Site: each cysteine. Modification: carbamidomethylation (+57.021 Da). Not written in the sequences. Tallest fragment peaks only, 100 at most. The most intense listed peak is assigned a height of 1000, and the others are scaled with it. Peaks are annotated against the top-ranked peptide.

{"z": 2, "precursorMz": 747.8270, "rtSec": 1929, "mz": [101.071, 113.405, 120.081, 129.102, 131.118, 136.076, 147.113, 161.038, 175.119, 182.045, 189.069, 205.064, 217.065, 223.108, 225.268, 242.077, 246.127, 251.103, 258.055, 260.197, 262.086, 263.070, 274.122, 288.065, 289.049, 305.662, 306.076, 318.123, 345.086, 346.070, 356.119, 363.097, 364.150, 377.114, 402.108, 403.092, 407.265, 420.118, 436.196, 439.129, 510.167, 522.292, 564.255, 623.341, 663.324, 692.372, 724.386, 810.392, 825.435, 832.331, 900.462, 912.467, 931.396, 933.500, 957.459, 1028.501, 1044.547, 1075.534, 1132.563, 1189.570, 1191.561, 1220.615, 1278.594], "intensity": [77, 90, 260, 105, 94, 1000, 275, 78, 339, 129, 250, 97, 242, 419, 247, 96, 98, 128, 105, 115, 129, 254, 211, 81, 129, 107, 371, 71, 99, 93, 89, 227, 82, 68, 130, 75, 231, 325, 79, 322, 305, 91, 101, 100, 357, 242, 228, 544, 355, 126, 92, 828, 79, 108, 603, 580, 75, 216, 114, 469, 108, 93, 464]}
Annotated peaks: immonium F = 120.081, y1-H2O = 129.102, immonium Y = 136.076, y1 = 147.113, int. M(ox)G = 205.064, int. YS-CO = 223.108, b2-CH4SO = 242.077, int. YS = 251.103, y2 = 260.197, int. M(ox)GG = 262.086, b2-H2O = 288.065, b2 = 306.076, b3-H2O = 345.086, b4-CH4SO = 356.119, b3 = 363.097, int. TDF = 364.150, b4-H2O = 402.108, y3 = 407.265, b4 = 420.118, y4 = 522.292, y5 = 623.341, y6 = 724.386, y7 = 825.435, y8 = 912.467, y9 = 1075.534, y11 = 1189.570
Best match: (carb)-DM(ox)GGYSTTTDFIK
P(correct): 45%
Not ruled out: another sequence or form [55%]
Measured neutral mass: 1493.639 Da

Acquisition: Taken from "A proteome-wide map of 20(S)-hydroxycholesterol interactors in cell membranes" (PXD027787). The material is from Mus musculus. Sample details: strain: NIH3T3; material: cell lysate; extract: biotinylated 20(S)-hydroxycholesterol probe pulldown. The digesting enzyme was trypsin. Fragmentation used: HCD.